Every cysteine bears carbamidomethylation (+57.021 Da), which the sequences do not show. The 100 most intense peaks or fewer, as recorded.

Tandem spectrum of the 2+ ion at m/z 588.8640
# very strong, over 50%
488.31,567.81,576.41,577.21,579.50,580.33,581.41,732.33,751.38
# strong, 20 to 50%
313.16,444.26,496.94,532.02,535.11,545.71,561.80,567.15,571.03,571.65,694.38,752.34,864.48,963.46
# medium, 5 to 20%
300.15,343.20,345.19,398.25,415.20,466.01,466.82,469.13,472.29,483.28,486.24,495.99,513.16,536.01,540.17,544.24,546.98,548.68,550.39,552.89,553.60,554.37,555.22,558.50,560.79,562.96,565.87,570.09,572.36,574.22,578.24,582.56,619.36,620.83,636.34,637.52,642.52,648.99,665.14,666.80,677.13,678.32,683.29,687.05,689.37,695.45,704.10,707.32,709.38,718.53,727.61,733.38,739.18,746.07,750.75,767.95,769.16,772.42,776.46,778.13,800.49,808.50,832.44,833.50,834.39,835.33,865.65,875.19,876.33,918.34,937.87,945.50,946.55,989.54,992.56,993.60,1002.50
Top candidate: ALQLGLHVIGR
Confidence: 0.99
Modified residues: none
Calculated mass: 1175.7139 Da
Mass error: -0.4 ppm
Share of listed intensity explained: 24%
Bond coverage: 8 of 10
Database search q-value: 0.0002
From protein: Acetyl-CoA C-acetyltransferase (KP509_21G051500, A0A8T2SBC1)
Location: 275-285
Species: Ceratopteris richardii
Measured neutral mass: 1175.713 Da
Order taken from the database: A1-L2, L6-H7
What each peak is: [(313.16, "b3"), (345.19, "y3"), (398.25, "a4"), (444.26, "y4"), (483.28, "b5"), (496.94, "y9++"), (579.50, "precursor-H2O++"), (694.38, "y6"), (695.45, "y6 iso1"), (751.38, "y7"), (752.34, "y7 iso1"), (832.44, "b8"), (833.50, "b8 iso1"), (864.48, "y8"), (865.65, "y8 iso1"), (945.50, "b9"), (992.56, "y9"), (993.60, "y9 iso1"), (1002.50, "b10")]

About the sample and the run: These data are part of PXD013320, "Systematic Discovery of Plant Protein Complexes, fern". Source species: Ceratopteris richardii. Sample conditions: run type: fraction series; material: frond extract; extract: native extract, size exclusion chromatography. The proteins were cleaved with trypsin. Spectrometer: Orbitrap Fusion. Fragment masses are of low resolution, good to about 0.5 m/z.